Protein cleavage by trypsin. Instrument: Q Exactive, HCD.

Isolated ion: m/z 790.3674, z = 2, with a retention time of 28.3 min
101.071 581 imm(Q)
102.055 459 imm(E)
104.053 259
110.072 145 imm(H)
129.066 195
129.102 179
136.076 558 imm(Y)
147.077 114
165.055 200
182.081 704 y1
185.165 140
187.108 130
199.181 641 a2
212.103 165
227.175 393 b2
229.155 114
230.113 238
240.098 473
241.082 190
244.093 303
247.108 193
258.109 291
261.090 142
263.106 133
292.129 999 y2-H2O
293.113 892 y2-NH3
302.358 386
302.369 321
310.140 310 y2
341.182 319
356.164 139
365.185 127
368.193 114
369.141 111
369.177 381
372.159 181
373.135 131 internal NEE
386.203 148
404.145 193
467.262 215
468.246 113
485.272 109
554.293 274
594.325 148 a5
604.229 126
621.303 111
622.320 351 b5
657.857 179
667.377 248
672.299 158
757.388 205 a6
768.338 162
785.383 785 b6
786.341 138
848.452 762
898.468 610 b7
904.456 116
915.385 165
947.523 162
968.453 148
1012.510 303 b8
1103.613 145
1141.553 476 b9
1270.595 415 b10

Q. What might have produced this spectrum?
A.
- LLEEHYINEEQY: high, 99%

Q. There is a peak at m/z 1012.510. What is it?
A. That's b8 at m/z 1012.510, in other words the first 8 residues (LLEEHYIN), charge 1+.

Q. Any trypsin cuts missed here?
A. No, none.

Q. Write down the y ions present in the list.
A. y1 and y2.

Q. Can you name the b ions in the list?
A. b2, b5, b6, b7, b8, b9 and b10.